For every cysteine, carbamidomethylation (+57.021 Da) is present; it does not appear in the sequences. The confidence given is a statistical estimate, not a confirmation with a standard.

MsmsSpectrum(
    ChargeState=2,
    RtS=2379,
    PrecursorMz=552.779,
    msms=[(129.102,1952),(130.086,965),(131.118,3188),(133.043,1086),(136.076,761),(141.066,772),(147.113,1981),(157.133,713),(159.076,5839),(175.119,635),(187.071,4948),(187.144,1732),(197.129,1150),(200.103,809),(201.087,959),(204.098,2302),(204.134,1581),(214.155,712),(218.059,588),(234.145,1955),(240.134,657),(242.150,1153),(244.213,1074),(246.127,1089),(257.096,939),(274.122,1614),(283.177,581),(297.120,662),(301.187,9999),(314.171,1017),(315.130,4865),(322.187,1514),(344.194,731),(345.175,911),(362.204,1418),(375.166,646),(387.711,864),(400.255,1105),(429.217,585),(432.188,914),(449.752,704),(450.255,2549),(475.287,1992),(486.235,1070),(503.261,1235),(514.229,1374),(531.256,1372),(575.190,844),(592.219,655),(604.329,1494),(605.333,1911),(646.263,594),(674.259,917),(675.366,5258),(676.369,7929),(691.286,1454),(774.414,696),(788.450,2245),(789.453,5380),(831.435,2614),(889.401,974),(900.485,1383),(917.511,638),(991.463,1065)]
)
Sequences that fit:
1. ICGPNYVPGK: 0.99
Chemical formula: C49H77N13O14S
Intensity explained: 26%
Bonds covered: 7 of 9
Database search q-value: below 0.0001
Identified fragments:
y1	147.113
y2	204.134
y3	301.187
y4	400.255
y7	774.414
y7²⁺	387.711
y8	831.435
y9	991.463
b2	274.122
y1-H2O	129.102
y1-NH3	130.086
y3-H2O	283.177
a2	246.127
internal PNY	375.166
internal GPNY	432.188
imm. C(cam)	133.043
imm. Y	136.076
Likely co-fragmented peptide: DAQIAELQSK/2 at m/z 551.79, with b2 187.071, y2 234.145, b3 315.130, y3 362.204, y4 475.287, y5 604.329, y6 675.366, y7 788.450

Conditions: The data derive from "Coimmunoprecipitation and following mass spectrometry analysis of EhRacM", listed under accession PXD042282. organism=Entamoeba histolytica HM-1:IMSS. The sample: strain: HM-1:IMSS; material: trophozoites; genotype: empty vector (pEhEx-HA mock); treatment: DSP crosslinking; medium: BIS medium; extract: anti-HA co-immunoprecipitation eluate. Protease for the digest: trypsin. What were the spectra measured on? Orbitrap Fusion Lumos.